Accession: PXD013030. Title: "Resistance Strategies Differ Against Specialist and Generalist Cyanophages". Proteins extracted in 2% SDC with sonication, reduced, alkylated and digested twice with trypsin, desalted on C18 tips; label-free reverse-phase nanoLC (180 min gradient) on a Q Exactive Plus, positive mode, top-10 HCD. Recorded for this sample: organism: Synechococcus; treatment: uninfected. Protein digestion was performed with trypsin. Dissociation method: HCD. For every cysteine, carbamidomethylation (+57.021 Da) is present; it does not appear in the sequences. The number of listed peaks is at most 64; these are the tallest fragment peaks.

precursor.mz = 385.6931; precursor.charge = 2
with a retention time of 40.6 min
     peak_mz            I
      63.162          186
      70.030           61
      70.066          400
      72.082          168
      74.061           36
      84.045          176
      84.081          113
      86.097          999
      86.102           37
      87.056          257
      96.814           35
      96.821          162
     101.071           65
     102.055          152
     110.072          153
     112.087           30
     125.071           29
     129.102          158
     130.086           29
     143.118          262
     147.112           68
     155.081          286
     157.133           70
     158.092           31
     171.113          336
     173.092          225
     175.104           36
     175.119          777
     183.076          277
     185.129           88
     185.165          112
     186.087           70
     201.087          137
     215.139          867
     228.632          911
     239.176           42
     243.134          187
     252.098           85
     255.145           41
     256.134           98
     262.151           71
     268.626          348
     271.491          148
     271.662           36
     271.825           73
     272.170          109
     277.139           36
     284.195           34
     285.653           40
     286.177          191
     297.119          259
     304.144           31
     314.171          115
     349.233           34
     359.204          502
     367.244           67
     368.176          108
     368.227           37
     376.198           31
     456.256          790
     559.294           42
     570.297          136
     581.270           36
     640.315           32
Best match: EANPPSR
Confidence: high, 98%
Precursor error: -0.3 ppm
Explained intensity: 46%
Residues the ladder does not order: E1-A2
Annotated peaks:
  228.632 y4²⁺
  456.256 y4
  175.119 y1
  359.204 y3
  70.066 Imm-P
  183.076 b2-H2O
  297.119 b3-H2O
  87.056 Imm-N
  173.092 a2
  84.045 Imm-E-H2O
  102.055 a1
  201.087 b2
  570.297 y5
  262.151 y2
  186.087 int(AN)
  285.653 y5²⁺
  277.139 y5-NH3²⁺
  158.092 y1-NH3
  112.087 Imm-R-NH3